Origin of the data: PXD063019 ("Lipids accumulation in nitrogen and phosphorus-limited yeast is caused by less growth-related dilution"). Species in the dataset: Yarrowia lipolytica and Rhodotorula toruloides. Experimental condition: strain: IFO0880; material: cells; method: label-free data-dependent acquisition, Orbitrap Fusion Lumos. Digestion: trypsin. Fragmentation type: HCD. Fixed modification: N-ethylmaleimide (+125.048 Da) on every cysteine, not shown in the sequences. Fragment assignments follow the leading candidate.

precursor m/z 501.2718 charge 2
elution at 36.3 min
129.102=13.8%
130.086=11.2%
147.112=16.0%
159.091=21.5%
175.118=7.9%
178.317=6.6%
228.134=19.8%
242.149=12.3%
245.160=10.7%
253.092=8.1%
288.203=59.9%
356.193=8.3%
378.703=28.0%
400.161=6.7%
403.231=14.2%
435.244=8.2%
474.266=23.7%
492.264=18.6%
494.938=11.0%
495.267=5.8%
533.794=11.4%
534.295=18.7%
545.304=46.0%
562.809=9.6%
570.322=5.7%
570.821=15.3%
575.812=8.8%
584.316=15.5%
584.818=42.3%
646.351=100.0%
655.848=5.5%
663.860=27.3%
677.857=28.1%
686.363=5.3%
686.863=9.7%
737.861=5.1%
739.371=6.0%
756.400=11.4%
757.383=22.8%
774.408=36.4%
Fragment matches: 175.118 y1, 288.203 y2, 403.231 y3, 474.266 y4, 545.304 y5, 646.351 y6, 774.408 y7, 228.134 b3, 356.193 b4, 756.400 y7-H2O, 757.383 y7-NH3, 378.703 y7-H2O^2, 435.244 y8-H2O^2, 492.264 p-H2O^2, 242.149 int LQ
Potential peptides:
1. GGLQTAADLR (confidence 0.99)
Elemental formula: C41H72N14O15
Precursor mass error: -1.1 ppm
Neutral mass: 1000.529 Da
Stretches of unproven order: G1-L3